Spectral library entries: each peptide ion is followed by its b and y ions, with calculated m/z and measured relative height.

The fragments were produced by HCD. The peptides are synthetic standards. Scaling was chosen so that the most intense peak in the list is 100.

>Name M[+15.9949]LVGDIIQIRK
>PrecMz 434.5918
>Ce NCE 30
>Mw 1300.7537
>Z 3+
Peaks
* [147.113:24] [y1]
* [208.653:1] [y3^2+]
* [261.127:13] [b2]
* [272.682:2] [y4^2+]
* [303.214:9] [y2]
* [329.224:17] [y5^2+]
* [360.195:10] [b3]
* [385.766:19] [y6^2+]
* [416.298:22] [y3]
* [443.279:13] [y7^2+]
* [471.790:43] [y8^2+]
* [521.324:37] [y9^2+]
* [532.244:11] [b5]
* [544.357:100] [y4]
* [577.866:5] [y10^2+]
* [645.328:6] [b6]
* [657.441:38] [y5]
* [770.525:7] [y6]
* [885.552:5] [y7]
* [942.573:19] [y8]
END

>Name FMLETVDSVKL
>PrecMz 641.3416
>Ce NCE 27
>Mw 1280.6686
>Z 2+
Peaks
* [132.102:6] [y1]
* [260.197:17] [y2]
* [279.116:55] [b2]
* [359.265:1] [y3]
* [392.200:11] [b3]
* [446.297:6] [y4]
* [502.287:5] [y9^2+]
* [521.243:5] [b4]
* [561.324:11] [y5]
* [567.807:3] [y10^2+]
* [622.291:2] [b5]
* [660.393:9] [y6]
* [761.440:33] [y7]
* [890.483:47] [y8]
* [1003.567:100] [y9]
* [1134.608:11] [y10]
END

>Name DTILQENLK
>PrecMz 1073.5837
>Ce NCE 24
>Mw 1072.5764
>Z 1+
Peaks
* [330.166:15] [b3]
* [374.240:45] [y3]
* [443.250:17] [b4]
* [503.282:38] [y4]
* [571.309:16] [b5]
* [631.341:36] [y5]
* [700.351:29] [b6]
* [744.425:38] [y6]
* [814.394:34] [b7]
* [857.509:12] [y7]
* [927.478:100] [b8]
* [958.557:43] [y8]
END

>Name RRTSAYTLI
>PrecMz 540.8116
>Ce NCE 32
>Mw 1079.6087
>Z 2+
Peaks
* [132.102:23] [y1]
* [245.186:38] [y2]
* [286.667:6] [b5^2+]
* [313.210:7] [b2]
* [368.198:23] [b6^2+]
* [418.722:100] [b7^2+]
* [475.264:94] [b8^2+]
* [735.390:6] [b6]
* [836.437:5] [b7]
* [924.515:5] [y8]
* [949.521:7] [b8]
END

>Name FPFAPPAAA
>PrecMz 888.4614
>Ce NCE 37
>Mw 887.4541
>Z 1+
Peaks
* [161.092:2] [y2]
* [232.129:3] [y3]
* [245.128:32] [b2]
* [329.182:43] [y4]
* [392.197:9] [b3]
* [426.235:100] [y5]
* [463.234:10] [b4]
* [497.272:1] [y6]
* [560.287:1] [b5]
* [657.340:1] [b6]
END

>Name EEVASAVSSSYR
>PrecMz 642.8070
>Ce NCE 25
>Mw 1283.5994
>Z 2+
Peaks
* [175.119:3] [y1]
* [259.092:61] [b2]
* [338.182:4] [y2]
* [349.677:1] [y6^2+]
* [358.161:31] [b3]
* [425.214:8] [y3]
* [428.712:2] [y8^2+]
* [429.198:13] [b4]
* [464.230:3] [y9^2+]
* [512.246:21] [y4]
* [513.764:6] [y10^2+]
* [516.230:6] [b5]
* [578.286:1] [y11^2+]
* [587.267:9] [b6]
* [599.278:94] [y5]
* [686.336:6] [b7]
* [698.347:77] [y6]
* [769.384:59] [y7]
* [773.368:2] [b8]
* [856.416:100] [y8]
* [860.400:1] [b9]
* [927.453:84] [y9]
* [1026.521:33] [y10]
* [1155.564:1] [y11]
END

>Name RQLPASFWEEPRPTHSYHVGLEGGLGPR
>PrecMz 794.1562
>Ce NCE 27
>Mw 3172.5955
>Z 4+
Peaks
* [175.119:7] [y1]
* [272.172:2] [y2]
* [329.193:4] [y3]
* [499.299:4] [y5]
* [546.301:29] [y11^2+]
* [556.320:17] [y6]
* [627.833:7] [y12^2+]
* [640.655:8] [b16^3+]
* [644.006:16] [y18^3+]
* [671.349:5] [y13^2+]
* [685.363:17] [y7]
* [687.020:6] [y19^3+]
* [695.010:7] [b17^3+]
* [740.696:68] [b18^3+]
* [749.383:5] [b12^2+]
* [773.719:43] [b19^3+]
* [790.402:38] [y15^2+]
* [792.726:19] [b20^3+]
* [798.447:9] [y8]
* [800.441:8] [b7]
* [830.421:11] [b21^3+]
* [855.468:100] [y9]
* [873.435:19] [b22^3+]
* [916.963:9] [b15^2+]
* [949.144:5] [b25^3+]
* [954.537:36] [y10]
* [960.479:9] [b16^2+]
* [1042.011:28] [b17^2+]
* [1091.596:6] [y11]
* [1110.540:4] [b18^2+]
* [1115.563:6] [b9]
* [1244.606:9] [b10]
END

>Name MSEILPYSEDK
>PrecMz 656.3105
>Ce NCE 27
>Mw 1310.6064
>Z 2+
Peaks
* [147.113:9] [y1]
* [219.080:14] [b2]
* [262.140:4] [y2]
* [348.122:23] [b3]
* [461.206:15] [b4]
* [478.214:4] [y4]
* [574.291:8] [b5]
* [641.278:5] [y5]
* [738.330:100] [y6]
* [851.415:50] [y7]
* [964.499:19] [y8]
* [1093.541:12] [y9]
* [1165.508:3] [b10]
* [1180.573:19] [y10]
END